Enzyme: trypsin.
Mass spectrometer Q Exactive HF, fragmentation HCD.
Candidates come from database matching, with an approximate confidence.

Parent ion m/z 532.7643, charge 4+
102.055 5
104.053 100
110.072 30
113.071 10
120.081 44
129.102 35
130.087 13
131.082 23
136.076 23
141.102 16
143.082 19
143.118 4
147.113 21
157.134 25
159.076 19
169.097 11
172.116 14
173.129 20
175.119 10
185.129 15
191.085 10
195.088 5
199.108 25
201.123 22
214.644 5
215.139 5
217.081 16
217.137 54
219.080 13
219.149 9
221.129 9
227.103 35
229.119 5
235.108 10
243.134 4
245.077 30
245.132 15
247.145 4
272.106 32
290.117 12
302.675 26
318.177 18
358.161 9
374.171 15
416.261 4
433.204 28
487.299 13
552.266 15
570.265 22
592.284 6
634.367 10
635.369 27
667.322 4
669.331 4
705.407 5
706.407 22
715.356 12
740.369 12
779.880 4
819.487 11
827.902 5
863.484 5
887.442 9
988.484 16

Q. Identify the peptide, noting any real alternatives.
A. ASMIAPEFVGHTFAVHN[Deamidated]GNK [fairly high]

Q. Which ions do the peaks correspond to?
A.
* 102.055 = imm. E
* 104.053 = imm. M
* 110.072 = imm. H
* 120.081 = imm. F
* 129.102 = y1-H2O
* 130.087 = y1-NH3
* 131.082 = y2++
* 147.113 = y1
* 159.076 = b2
* 272.106 = b3-H2O
* 290.117 = b3
* 318.177 = y3
* 374.171 = internal PEF
* 433.204 = y4
* 552.266 = y15+++
* 570.265 = y5
* 667.322 = internal PEFVGH
* 669.331 = y6
* 740.369 = y7
* 827.902 = y15++
* 887.442 = y8
* 988.484 = y9

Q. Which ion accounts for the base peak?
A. The peak at m/z 104.053 comes from imm. M, that is, the immonium ion of methionine.